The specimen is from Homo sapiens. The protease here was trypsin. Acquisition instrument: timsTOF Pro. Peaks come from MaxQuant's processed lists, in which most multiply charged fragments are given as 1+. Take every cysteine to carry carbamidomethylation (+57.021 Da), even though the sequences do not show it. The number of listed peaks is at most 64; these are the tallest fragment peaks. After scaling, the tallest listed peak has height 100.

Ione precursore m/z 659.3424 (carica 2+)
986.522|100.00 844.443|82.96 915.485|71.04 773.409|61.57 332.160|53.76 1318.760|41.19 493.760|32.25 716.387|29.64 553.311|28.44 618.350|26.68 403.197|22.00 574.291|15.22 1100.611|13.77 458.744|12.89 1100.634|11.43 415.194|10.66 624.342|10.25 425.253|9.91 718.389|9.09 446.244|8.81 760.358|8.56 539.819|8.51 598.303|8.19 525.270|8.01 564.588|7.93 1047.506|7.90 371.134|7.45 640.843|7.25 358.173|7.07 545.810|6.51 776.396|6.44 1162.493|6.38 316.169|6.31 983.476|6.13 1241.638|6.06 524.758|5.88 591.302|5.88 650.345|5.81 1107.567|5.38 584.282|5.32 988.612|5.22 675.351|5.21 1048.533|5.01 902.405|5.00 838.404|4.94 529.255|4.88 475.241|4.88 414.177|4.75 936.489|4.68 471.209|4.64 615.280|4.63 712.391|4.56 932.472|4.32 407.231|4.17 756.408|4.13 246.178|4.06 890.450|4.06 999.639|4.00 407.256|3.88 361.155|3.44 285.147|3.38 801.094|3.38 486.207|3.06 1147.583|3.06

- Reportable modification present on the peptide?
  No modification to report.

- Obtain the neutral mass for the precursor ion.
  1316.670 Da, from (m/z − 1.00728) × 2.

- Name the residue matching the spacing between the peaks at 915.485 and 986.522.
  A residue mass of 71.037, that of alanine (A), matches the observed gap of 71.037.

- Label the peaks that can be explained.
  553.311 (y4); 716.387 (y5); 773.409 (y6); 844.443 (y7); 915.485 (y8); 986.522 (y9); 493.760 (y9++); 332.160 (b3); 403.197 (b4); 584.282 (b7-H2O); 650.345 (prec-H2O++); 316.169 (int MIA); 486.207 (int GYQH)

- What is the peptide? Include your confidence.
  SMIAAAGYQHIR
Reliability: 99%

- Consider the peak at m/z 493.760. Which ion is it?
  m/z 493.760 is y9++: the last 9 residues (AAAGYQHIR), charge 2+.

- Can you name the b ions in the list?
  b3 and b4.

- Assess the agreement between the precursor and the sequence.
  Error +3.3 ppm vs. calculated m/z 659.3402.

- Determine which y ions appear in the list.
  y4, y5, y6, y7, y8 and y9.